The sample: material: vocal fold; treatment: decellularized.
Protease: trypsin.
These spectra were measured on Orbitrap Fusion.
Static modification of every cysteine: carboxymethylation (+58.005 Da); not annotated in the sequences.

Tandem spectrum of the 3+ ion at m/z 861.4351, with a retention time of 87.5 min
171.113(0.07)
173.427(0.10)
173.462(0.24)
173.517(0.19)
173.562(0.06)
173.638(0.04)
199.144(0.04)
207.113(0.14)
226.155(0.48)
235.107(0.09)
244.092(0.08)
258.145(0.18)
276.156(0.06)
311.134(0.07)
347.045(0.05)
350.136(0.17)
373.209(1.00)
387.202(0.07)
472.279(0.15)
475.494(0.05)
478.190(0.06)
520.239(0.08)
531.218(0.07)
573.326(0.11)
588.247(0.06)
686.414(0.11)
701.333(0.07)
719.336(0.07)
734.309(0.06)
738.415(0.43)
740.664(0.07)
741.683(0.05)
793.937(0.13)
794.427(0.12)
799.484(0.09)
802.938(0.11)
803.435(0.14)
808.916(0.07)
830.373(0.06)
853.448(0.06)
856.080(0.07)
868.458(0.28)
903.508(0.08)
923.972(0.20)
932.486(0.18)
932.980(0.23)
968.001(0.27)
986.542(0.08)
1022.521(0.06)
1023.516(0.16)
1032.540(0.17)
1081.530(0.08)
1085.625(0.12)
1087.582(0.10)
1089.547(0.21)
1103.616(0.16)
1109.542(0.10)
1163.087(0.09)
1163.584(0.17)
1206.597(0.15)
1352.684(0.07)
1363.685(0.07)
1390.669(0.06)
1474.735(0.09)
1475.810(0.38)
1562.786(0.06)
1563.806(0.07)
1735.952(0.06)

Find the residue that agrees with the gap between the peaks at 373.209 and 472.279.
The residue matching the gap of 99.070 is valine (V), residue mass 99.068.

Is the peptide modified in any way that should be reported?
Modifications to report: none.

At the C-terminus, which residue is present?
E = glutamate.

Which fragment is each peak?
276.156 y2 +KE | 373.209 y3 +P | 472.279 y4 +V | 573.326 y5 +T | 686.414 y6 +L | 799.484 y7 +L | 1475.810 y13 | 738.415 y13++ | 802.938 y14++ +E | 868.458 y15++ +M | 932.486 y16++ +Q | 968.001 y17++ +A | 1089.547 y19++ +DQ | 1163.087 y20++ +F | 1206.597 y21++ +S | 171.113 b2 +GI | 258.145 b3 +S | 520.239 b5 +FD | 719.336 b7 +QA | 793.937 y14-H2O++ | 794.427 y14-NH3++ | 923.972 y16-NH3++ | 1023.516 y18-NH3++ | 387.202 b4-H2O | 701.333 b7-H2O | 830.373 b8-NH3 | 207.113 int. SF-CO | 226.155 int. PK | 235.107 int. SF | 244.092 int. DQ | 350.136 int. SFD | 478.190 int. SFDQ | 803.435 y14++ 13C | 932.980 y16++ 13C | 1163.584 y20++ 13C

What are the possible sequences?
{"GISFDQAQMEPSQNHLLLTVPKE": "confident"}

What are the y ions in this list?
y2, y3, y4, y5, y6, y7, y13, y14, y15, y16, y17, y19, y20 and y21.

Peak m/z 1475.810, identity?
m/z: 1475.810 | Ion: y13 | Description: the last 13 residues (PSQNHLLLTVPKE), charge 1+

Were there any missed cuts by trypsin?
1: after K22.

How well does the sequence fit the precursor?
Against the calculated m/z of 861.4355, the error is -0.5 ppm.